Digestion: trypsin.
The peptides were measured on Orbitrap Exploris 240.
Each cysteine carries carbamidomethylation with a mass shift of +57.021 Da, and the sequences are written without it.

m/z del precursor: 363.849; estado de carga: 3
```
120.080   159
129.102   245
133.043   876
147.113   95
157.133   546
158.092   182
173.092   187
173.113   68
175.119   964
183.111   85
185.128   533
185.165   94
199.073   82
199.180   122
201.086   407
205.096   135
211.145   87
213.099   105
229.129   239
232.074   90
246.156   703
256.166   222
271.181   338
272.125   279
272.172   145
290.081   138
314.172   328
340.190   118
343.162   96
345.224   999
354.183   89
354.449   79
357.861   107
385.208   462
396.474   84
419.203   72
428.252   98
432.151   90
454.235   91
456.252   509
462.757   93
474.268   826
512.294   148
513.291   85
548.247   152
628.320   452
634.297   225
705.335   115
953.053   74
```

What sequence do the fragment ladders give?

The precursor at m/z 363.849, charge 3+, has a neutral mass of 1088.525 Da.

y series, read from the C-terminus, starting from water plus a proton (19.018):
y1 175.119: +156.101 = R
y2 246.156: +71.037 = A
y3 345.224: +99.068 = V
y4 474.268: +129.044 = E
y5 634.297: +160.029 = C(+57.02)
y6 705.335: +71.038 = A
Gap between the last y ion and the whole peptide (MH+): 384.20 = a gap, left open

b series | from N-terminus | start H+ (1.007):
b2 185.128: +184.121 = a gap consistent with A + L/I
b3 314.172: +129.044 = E
b4 385.208: +71.036 = A

The steps fix {184.121}EAACEVAR, where a mass stands for residues that they leave open.

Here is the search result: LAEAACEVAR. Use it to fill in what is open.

184.121 = LA (calculated 184.121)
Peptide mass: 1088.528 Da (calculated).

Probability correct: 99%
Matched peaks: {"345.224": "y3", "175.119": "y1", "133.043": "imm C(cam)", "474.268": "y4", "246.156": "y2", "157.133": "a2", "185.128": "b2", "385.208": "b4", "201.086": "internal-AE", "314.172": "b3", "272.125": "internal-AEA", "229.129": "y2-17", "634.297": "y5", "173.092": "internal-AE-28", "158.092": "y1-17", "290.081": "internal-CE", "705.335": "y6", "343.162": "internal-AEAA", "232.074": "internal-AC", "173.113": "y3^2+"}